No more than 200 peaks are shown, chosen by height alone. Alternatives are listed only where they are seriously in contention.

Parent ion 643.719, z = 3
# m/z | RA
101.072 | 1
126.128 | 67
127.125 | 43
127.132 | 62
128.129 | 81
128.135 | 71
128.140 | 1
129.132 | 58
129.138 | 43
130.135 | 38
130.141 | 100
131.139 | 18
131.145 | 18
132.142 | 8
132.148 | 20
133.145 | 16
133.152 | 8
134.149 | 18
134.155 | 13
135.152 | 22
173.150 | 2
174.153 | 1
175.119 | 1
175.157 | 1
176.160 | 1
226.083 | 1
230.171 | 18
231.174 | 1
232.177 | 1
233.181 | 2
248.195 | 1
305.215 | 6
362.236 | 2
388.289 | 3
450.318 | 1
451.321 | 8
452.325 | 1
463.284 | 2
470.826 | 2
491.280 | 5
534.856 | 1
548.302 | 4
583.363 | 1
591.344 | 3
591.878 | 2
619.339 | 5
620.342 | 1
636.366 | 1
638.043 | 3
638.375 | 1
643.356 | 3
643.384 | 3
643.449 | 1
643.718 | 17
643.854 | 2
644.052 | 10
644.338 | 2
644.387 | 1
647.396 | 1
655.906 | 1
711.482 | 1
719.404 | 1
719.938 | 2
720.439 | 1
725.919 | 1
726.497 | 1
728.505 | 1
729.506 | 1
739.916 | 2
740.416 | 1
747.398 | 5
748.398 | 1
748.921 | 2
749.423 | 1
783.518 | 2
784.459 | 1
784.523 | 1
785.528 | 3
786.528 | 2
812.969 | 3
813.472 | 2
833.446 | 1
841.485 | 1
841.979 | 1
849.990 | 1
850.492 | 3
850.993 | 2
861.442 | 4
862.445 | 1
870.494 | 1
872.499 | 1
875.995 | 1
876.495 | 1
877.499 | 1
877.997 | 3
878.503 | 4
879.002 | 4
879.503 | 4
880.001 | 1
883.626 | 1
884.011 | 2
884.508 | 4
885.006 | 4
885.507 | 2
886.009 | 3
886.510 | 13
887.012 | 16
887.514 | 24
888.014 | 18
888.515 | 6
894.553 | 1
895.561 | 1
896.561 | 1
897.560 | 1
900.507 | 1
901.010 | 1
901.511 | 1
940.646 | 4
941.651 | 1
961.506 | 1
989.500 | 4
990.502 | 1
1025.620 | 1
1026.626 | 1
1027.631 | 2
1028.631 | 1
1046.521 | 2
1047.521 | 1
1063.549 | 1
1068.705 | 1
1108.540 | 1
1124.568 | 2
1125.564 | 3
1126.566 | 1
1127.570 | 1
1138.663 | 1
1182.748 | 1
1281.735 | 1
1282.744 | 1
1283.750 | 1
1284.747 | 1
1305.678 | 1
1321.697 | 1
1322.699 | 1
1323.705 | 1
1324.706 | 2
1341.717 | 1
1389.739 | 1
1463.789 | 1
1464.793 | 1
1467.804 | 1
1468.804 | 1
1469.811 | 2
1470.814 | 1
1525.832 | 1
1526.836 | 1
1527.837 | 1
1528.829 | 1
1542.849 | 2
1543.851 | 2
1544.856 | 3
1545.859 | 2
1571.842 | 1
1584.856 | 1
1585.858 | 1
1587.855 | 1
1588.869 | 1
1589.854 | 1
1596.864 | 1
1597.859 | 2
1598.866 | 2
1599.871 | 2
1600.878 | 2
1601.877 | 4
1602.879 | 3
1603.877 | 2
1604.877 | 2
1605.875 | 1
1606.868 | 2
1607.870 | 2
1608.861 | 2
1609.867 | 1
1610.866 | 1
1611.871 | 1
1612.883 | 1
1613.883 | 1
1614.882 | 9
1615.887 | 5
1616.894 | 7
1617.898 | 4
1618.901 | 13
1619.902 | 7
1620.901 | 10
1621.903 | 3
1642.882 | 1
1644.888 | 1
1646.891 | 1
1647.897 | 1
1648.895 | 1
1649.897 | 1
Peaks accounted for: 101.072 is imm Q; 126.128 is reporter; 127.125 is reporter; 127.132 is reporter; 128.129 is reporter; 128.135 is reporter; 128.140 is reporter; 129.132 is reporter; 129.138 is reporter; 130.135 is reporter; 130.141 is reporter; 131.139 is reporter; 131.145 is reporter; 132.142 is reporter; 132.148 is reporter; 133.145 is reporter; 133.152 is reporter; 134.149 is reporter; 134.155 is reporter; 135.152 is reporter; 305.215 is tag ion; 362.236 is b1; 451.321 is y1; 452.325 is y1 13C; 463.284 is a2; 470.826 is y3^2; 491.280 is b2; 534.856 is y4^2; 548.302 is b3; 583.363 is y5-17^2; 591.344 is a4; 591.878 is y5^2; 619.339 is b4; 620.342 is b4 13C; 638.043 is parent-17^3; 638.375 is parent-17^3 13C; 643.718 is parent^3; 644.052 is parent^3 13C; 644.387 is parent^3 13C2; 647.396 is y6-17^2; 655.906 is y6^2; 719.404 is a5; 719.938 is y8^2; 720.439 is y8^2 13C; 739.916 is b9^2; 740.416 is b9^2 13C; 747.398 is b5; 748.398 is b5 13C; 784.459 is y9^2; 833.446 is a6; 861.442 is b6; 862.445 is b6 13C; 883.626 is y2; 940.646 is y3; 941.651 is y3 13C; 961.506 is a7; 989.500 is b7; 990.502 is b7 13C; 1046.521 is b8; 1047.521 is b8 13C; 1068.705 is y4; 1182.748 is y5
Best match: [+304.2071]-GEGAQNQGK[+304.2071]K[+304.2071] - 0.99
Mods: a TMTpro tag on the N-terminus, a TMTpro tag on K9 and a TMTpro tag on K10 | Formula: C64[13C]21H144N18[15N]6O25 | Explained intensity: 71% | Backbone bonds with an ion: 9 of 9 | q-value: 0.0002 | Species: Mus musculus | Stretches of unproven order: none

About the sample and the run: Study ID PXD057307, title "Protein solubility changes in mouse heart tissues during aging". The sample derives from Mus musculus. The protein sample was treated with trypsin for digestion. The peptide ions were fragmented by HCD; the mass spectrometer was Q Exactive HF.